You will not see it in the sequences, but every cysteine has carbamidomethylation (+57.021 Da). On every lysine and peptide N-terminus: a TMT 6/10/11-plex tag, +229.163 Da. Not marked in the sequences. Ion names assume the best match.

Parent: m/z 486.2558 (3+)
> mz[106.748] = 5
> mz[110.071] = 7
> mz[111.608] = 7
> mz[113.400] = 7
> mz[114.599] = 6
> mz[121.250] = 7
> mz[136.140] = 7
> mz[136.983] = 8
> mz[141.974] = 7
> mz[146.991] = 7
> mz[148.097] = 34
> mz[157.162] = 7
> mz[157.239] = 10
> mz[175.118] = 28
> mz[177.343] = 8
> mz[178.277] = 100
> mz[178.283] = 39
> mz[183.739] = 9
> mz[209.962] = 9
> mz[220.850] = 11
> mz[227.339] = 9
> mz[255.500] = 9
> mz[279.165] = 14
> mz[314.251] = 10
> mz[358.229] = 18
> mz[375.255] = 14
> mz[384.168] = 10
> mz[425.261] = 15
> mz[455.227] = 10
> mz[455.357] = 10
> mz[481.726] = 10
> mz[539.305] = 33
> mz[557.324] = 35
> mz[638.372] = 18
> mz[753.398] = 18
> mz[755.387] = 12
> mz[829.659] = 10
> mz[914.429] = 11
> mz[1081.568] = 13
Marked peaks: 175.12 y1+ | 425.26 y3+ | 539.31 y4+ | 638.37 y5+ | 753.40 y6+ | 358.23 b1+ | 557.32 b3+ | 755.39 b5-CH4SO+ | 110.07 imm H
Likeliest peptide: QQAM(ox)DVNLHR - 99%
Mods: oxidation on M4; Molecular formula: C57[13C]4H102N19[15N]O19S; Explained intensity: 31%; Bond coverage: 7 of 9; Protein match: Clusterin (CLU, P25473); Position in protein: 254-263; Cleavage: one end was not made by the enzyme; Stretches of unproven order: Q2-A3, L8-H9

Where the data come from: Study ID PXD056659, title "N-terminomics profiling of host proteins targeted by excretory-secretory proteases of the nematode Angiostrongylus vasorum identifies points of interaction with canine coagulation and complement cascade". Species listed for the study: Canis lupus familiaris and Angiostrongylus vasorum. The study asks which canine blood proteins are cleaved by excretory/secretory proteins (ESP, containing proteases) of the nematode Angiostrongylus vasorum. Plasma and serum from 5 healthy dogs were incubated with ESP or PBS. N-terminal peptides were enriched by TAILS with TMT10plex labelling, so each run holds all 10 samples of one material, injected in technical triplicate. The sample: material: serum; health: healthy; tmt channels: Angiostrongylus vasorum ESP-treated and PBS control, 5 dogs each; extract: post-polymer N-terminal peptides (TAILS). Proteins were digested with trypsin. Fragmentation: HCD; instrument: Orbitrap Fusion Lumos.